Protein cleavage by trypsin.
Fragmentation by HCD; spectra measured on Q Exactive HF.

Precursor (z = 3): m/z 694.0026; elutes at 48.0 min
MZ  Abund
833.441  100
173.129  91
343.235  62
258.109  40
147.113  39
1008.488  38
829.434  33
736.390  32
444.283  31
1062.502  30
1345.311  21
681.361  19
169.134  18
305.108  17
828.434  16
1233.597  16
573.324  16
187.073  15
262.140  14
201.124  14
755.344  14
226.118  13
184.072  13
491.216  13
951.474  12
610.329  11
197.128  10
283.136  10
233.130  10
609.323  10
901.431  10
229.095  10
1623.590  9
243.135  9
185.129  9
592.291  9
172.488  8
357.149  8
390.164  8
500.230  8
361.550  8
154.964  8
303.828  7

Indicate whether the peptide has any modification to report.
No, nothing to report.

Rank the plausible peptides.
AGEIENFTGVNDPYETPVK
Estimated probability: 99%

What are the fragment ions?
147.113 y1 | 343.235 y3 | 444.283 y4 | 573.324 y5 | 736.390 y6 | 833.441 y7 | 1062.502 y9 | 258.109 b3 | 169.134 internal PV-28 | 187.073 internal GE | 197.128 internal PV | 243.135 internal EI | 390.164 internal PYE | 491.216 internal PYET

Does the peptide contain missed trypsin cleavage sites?
No missed sites.

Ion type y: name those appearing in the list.
y1, y3, y4, y5, y6, y7 and y9.